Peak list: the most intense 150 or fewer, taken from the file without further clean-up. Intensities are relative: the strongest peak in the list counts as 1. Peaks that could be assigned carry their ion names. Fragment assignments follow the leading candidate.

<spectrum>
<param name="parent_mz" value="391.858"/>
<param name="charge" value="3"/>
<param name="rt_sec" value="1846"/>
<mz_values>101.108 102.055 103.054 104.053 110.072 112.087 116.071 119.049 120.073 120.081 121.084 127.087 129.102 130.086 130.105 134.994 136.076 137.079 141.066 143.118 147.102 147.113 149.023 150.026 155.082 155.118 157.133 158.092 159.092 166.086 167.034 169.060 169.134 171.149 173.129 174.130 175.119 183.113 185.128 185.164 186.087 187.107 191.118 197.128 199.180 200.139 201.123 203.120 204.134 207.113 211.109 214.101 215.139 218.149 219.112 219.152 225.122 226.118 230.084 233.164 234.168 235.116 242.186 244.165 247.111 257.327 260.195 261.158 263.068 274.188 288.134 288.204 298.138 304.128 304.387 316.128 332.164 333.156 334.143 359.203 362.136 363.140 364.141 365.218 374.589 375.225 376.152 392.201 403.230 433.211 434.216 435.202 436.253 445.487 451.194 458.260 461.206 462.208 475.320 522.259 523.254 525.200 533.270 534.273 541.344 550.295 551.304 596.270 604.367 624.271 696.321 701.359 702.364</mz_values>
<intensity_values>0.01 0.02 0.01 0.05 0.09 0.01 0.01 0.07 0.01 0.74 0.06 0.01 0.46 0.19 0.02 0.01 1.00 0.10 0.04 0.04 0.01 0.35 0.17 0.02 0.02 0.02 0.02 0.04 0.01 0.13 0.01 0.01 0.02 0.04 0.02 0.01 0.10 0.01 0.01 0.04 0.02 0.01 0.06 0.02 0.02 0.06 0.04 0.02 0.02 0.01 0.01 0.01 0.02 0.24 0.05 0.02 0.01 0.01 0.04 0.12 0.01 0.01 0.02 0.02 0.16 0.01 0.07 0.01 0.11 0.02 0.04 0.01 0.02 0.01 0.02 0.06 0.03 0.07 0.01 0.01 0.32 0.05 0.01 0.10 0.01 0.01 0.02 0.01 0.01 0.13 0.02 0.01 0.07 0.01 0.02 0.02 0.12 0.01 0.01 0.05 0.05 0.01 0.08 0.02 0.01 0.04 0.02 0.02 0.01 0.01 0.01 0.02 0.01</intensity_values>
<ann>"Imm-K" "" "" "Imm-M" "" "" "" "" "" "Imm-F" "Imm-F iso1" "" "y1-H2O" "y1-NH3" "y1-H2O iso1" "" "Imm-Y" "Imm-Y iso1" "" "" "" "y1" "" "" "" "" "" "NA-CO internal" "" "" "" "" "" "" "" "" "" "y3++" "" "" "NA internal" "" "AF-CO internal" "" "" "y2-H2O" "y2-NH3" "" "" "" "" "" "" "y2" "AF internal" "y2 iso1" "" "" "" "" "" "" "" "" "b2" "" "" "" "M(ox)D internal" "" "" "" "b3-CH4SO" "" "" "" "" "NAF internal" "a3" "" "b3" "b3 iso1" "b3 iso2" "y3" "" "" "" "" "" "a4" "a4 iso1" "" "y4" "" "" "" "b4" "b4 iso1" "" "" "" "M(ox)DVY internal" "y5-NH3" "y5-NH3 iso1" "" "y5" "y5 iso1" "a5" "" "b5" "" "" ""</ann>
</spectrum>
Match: VM(ox)DVYNAFAK
Confidence: firm
Matched intensity: 72% | Bonds covered: 8 of 9 | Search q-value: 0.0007 | From protein: Peridinin-chlorophyll a-binding protein (PCP, A0A2U8YM09) | Measured neutral mass: 1172.552 Da | Residues the ladder does not order: V1-M2

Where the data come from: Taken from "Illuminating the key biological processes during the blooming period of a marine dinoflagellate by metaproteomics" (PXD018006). Taxonomy: Prorocentrum donghaiense. Conditions of this sample: material: cells (field phytoplankton); setting: coastal sea, dinoflagellate bloom area; extract: tryptic peptides, high-pH reversed-phase fraction. Proteolysis was carried out with trypsin. The fragmentation method was HCD, and the measurements were made on Q Exactive HF.